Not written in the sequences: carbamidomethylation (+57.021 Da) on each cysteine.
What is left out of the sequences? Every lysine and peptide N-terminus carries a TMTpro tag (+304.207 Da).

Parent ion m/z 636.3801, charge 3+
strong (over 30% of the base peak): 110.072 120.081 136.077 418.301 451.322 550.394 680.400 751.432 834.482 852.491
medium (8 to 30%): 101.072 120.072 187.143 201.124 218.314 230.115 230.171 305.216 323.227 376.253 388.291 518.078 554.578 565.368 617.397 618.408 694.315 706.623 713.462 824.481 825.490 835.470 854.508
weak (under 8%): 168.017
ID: LFDATLTQYVK
ID confidence: near certain, 99%
Modifications: only the fixed ones
Chemical formula: C77[13C]14H145N15[15N]4O24
Error: +6.5 ppm
Share of listed intensity explained: 69%
Bonds covered: 8 of 10
From protein: Tetratricopeptide repeat protein 38 (Ttc38, A3KMP2)
Location: 26-36
Taxon: Mus musculus
Measured neutral mass: 1906.118 Da
Interpreted peaks: y1 at 451.322, y2 at 550.394, y3 at 713.462, b1 at 418.301, b2 at 565.368, b3 at 680.400, b4 at 751.432, b5 at 852.491, y4-NH3 at 824.481, b5-H2O at 834.482, TQ internal at 230.115, imm Q at 101.072, imm F at 120.081, imm Y at 136.077, tag ion at 305.216

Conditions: Sampled organism(s): Mus musculus. Conditions of this sample: material: medial prefrontal cortex. Protein digestion was performed with trypsin. The data come from Orbitrap Fusion Lumos.